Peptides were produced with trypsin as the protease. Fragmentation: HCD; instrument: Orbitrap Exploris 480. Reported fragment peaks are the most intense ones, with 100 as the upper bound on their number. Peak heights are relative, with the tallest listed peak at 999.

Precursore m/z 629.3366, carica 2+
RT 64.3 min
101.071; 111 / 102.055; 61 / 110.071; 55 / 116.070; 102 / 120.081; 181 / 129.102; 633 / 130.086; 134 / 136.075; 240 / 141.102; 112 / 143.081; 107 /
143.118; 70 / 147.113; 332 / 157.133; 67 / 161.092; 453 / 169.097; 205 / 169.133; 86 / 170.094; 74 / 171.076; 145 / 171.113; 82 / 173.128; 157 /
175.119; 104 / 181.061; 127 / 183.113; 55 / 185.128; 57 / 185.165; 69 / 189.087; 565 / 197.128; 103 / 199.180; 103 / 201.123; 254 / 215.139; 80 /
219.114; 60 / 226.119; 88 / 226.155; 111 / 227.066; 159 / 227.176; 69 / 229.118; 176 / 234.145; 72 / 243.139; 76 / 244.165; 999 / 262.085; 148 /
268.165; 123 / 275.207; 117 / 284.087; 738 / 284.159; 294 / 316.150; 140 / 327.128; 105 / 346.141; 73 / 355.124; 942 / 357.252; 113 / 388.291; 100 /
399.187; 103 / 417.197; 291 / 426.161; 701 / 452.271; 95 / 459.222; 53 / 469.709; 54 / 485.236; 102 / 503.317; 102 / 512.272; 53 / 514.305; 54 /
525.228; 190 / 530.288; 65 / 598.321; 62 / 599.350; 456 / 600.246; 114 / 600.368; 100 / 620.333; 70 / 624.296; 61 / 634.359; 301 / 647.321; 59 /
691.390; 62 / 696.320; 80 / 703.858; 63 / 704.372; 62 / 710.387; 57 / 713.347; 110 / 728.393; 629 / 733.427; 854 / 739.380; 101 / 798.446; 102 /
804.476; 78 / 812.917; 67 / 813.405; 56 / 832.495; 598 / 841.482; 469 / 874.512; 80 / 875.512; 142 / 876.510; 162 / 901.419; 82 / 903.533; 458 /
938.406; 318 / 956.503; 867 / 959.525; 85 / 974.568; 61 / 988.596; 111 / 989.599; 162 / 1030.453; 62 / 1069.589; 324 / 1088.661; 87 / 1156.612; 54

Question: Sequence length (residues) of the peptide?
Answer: Residues: 12.

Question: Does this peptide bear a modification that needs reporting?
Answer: Modifications to report: none.

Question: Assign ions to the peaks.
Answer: 102.055 -> immonium E | 129.102 -> y1-H2O | 130.086 -> y1-NH3 | 147.113 -> y1 | 161.092 -> a2 | 171.076 -> b2-H2O | 189.087 -> b2 | 226.155 -> y2-H2O | 244.165 -> y2 | 284.159 -> b3-H2O | 316.150 -> SLD internal | 357.252 -> y3 | 399.187 -> b4-H2O | 417.197 -> b4 | 512.272 -> b5-H2O | 599.350 -> y6 | 620.333 -> prec-H2O²⁺ | 710.387 -> y7-H2O | 728.393 -> y7 | 841.482 -> y8 | 901.419 -> b9 | 956.503 -> y9 | 1069.589 -> y10 | 1156.612 -> y11

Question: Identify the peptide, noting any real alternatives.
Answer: TSLDLEGNALPK (99%)

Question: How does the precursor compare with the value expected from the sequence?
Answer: Error in ppm: -2.1 (calculated m/z 629.3379).

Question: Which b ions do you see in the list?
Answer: b2, b4 and b9.